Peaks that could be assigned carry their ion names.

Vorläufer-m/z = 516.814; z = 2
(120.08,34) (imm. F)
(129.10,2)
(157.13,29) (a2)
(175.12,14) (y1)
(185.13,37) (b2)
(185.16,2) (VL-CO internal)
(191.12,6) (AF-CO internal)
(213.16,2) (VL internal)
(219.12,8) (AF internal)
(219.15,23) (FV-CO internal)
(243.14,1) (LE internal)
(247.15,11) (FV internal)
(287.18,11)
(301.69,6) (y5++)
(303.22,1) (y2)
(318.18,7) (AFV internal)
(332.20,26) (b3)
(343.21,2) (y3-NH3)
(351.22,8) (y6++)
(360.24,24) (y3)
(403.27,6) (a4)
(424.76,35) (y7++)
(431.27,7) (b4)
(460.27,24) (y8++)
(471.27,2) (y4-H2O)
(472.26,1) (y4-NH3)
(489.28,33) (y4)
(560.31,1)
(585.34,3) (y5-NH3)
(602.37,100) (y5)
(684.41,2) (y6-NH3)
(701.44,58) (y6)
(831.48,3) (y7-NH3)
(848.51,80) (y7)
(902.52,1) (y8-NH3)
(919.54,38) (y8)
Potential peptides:
1. IAFVLEGKR, probability 0.99
Modified residues: none
Chemical formula: C48H81N13O12
Matched intensity: 98%
Protein: Trans-Golgi network integral membrane protein 2 (TGOLN2, O43493)
Order not shown by the fragments: none

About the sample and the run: Sample: Homo sapiens. The fragments were produced by HCD.